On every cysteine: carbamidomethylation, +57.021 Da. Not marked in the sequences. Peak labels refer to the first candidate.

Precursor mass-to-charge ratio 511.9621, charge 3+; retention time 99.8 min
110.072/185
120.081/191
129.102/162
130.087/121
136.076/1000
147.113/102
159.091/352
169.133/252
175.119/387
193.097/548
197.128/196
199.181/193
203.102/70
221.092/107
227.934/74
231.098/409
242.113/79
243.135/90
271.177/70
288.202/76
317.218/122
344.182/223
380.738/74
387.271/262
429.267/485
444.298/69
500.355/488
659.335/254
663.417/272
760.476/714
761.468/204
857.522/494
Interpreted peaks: y1 +R 175.119 | y2 +L 288.202 | y3 +V 387.271 | y4 +L 500.355 | y5 +Y 663.417 | y6 +P 760.476 | y6++ 380.738 | y7 +P 857.522 | y7++ 429.267 | b2 +GY 221.092 | y2-NH3 271.177 | b6-H2O 659.335 | a2 193.097 | internal-TE-CO 203.102 | internal-TE 231.098 | internal-EL 243.135 | internal-TEL 344.182 | immonium Y 136.076
Ranking:
1. GYTELLPPYLVLR	99%
Chemical formula: C74H116N16O19
Share of listed intensity explained: 72%
Bond coverage: 8 of 12
Source protein: Serine--tRNA ligase (serS, Q1DAZ4)
Position in protein: 189-201
Species: Myxococcus xanthus
Order taken from the database: G1-Y2, T3-L6

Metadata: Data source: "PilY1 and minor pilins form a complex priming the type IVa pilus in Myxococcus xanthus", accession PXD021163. Taxonomy: Myxococcus xanthus DK 1622. Sample conditions: strain: DK1622 derivative. Digestion protease: trypsin. Run on Q Exactive.